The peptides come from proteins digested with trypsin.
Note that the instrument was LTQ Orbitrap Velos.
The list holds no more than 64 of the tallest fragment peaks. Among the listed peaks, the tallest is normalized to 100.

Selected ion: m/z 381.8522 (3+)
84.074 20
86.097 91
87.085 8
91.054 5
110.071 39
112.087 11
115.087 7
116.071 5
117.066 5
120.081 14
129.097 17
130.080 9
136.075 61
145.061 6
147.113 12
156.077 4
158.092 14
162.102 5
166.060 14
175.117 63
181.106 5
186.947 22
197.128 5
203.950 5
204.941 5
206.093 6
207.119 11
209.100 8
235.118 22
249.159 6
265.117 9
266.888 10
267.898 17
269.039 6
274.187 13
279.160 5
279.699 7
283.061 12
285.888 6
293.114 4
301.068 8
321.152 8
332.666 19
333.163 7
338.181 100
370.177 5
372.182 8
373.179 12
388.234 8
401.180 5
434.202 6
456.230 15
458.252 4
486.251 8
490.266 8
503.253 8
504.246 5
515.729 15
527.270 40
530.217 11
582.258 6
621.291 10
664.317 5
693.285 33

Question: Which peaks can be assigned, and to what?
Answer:
86.097 immonium L/I
112.087 immonium R-NH3
136.075 immonium Y
158.092 y_1-NH3
175.117 y_1
249.159 a_2
321.152 y_2-NH3
338.181 y_2
434.202 y_6++
515.729 y_7++
530.217 internal ERED
582.258 y_4

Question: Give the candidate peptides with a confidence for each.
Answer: IYEREDYR, confident